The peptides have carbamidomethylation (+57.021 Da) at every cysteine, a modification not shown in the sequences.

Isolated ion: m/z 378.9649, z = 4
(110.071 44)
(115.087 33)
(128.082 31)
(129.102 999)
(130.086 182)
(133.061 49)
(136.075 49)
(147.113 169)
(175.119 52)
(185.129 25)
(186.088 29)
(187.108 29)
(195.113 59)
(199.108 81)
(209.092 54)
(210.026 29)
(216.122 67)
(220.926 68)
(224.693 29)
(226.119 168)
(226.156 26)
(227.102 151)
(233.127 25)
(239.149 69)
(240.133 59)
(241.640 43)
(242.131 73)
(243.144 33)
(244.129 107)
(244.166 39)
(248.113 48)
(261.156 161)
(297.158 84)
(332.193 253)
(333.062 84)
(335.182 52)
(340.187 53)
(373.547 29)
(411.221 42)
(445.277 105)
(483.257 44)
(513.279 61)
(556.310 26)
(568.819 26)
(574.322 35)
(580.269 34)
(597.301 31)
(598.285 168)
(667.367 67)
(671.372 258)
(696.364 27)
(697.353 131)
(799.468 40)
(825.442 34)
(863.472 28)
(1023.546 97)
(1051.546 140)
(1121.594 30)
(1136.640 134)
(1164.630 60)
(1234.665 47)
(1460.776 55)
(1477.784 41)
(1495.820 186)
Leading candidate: QKKDDVKPELANK
Match probability: 99%
Other contenders: none in contention
Error: -0.2 ppm
Matched intensity: 66%
Bonds covered: 7 of 12
From protein: Clustered mitochondria protein 1 (CLU1, Q03690)
Measured neutral mass: 1511.830 Da
Order taken from the database: Q1-V6
Fragment assignments: 129.102 (y1-H2O), 130.086 (y1-NH3), 147.113 (y1), 185.129 (internal-LA), 186.088 (internal-AN), 199.108 (internal-PE-CO), 209.092 (internal-PE-H2O), 226.156 (internal-KP), 227.102 (internal-PE), 239.149 (b2-H2O), 240.133 (b2-NH3), 241.640 (b4-H2O 2+), 242.131 (b4-NH3 2+), 243.144 (y2-H2O), 244.129 (y2-NH3), 261.156 (y2), 332.193 (y3), 340.187 (internal-PEL), 411.221 (internal-PELA), 445.277 (y4), 483.257 (b4-NH3), 556.310 (y5-H2O), 574.322 (y5), 597.301 (b5-H2O), 598.285 (b5-NH3), 671.372 (y6), 696.364 (b6-H2O), 697.353 (b6-NH3), 799.468 (y7), 825.442 (b7-NH3), 1051.546 (b9-NH3), 1164.630 (b10-NH3)

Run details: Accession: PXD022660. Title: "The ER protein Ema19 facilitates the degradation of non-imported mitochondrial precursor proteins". The study's record names Chlamydomonas reinhardtii and Saccharomyces cerevisiae. Yeast grown in full glucose medium, glass-bead lysis, GFP-Trap pull-down, on-bead trypsin digest, C18 stage tips; 30 cm C18 column, 90 min gradient, Q Exactive HF, data-dependent top15 HCD. Sample details: material: cell lysate; medium: full medium with 2% glucose; extract: GFP-Trap co-immunoprecipitation, on-bead tryptic digest. Digestion of the proteins employed trypsin. The measurements were made on Q Exactive HF. The software merged each recognised isotope cluster into one peak at charge 1.